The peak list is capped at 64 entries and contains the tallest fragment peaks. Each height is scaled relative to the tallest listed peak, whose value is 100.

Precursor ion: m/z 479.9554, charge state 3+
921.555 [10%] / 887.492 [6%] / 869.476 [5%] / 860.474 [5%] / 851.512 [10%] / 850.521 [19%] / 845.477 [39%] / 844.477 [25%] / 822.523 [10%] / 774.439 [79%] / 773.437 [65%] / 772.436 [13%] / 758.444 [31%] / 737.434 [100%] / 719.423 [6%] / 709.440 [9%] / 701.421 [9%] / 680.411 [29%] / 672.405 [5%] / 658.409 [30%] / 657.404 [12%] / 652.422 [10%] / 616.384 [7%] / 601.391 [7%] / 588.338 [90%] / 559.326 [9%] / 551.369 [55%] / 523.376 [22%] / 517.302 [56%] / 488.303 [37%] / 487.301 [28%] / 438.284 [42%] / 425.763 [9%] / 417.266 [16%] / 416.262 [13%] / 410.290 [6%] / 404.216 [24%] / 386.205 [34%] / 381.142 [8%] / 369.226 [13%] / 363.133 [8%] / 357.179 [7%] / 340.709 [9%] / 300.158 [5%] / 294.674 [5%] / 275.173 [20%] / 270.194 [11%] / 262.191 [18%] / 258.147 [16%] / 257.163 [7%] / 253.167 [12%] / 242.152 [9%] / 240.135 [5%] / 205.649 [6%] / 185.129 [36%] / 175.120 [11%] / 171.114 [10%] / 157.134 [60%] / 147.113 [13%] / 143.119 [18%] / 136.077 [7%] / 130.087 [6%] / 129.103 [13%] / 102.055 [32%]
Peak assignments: 102.06 E immonium, 129.10 y1-H2O, 130.09 y1-NH3, 143.12 internal-GL-CO, 147.11 y1, 171.11 internal-GL, 175.12 b3-H2O^2, 242.15 internal-GLA, 253.17 b2-NH3, 257.16 y2-H2O, 258.15 y2-NH3, 270.19 b2, 275.17 y2, 294.67 y5^2, 340.71 b6^2, 386.21 y3-H2O, 404.22 y3, 410.29 a4, 425.76 b8^2, 438.28 b4, 517.30 y4, 523.38 a5, 551.37 b5, 588.34 y5, 652.42 a6, 680.41 b6, 701.42 y6, 709.44 a7, 719.42 b7-H2O, 737.43 b7, 758.44 y7, 822.52 a8, 850.52 b8, 869.48 y8-H2O, 887.49 y8, 921.56 b9
Likeliest peptide: LRPALEGLAIEQK [99%]
Mass error: +6.4 ppm
Bonds covered: 10 of 12
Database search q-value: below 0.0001
Precursor neutral mass: 1436.844 Da
Stretches of unproven order: L1-R2, P3-A4
Likely also present: LADGLAGLAR (2+, m/z 478.78): 185.13 b2, 300.16 b3, 357.18 b4, 416.26 y4, 487.30 y5, 657.40 y7, 772.44 y8

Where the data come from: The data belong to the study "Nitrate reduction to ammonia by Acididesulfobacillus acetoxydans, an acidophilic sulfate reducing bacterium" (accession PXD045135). Sample origin: Acididesulfobacillus acetoxydans. Recorded for this sample: strain: DSM 29876; material: cells; medium: anoxic basal medium with glycerol and yeast extract; time: mid-exponential phase; treatment: nitrate as electron acceptor (20 mM nitrate). The proteins underwent trypsin digestion. Instrument and fragmentation method: Orbitrap Exploris 480, HCD.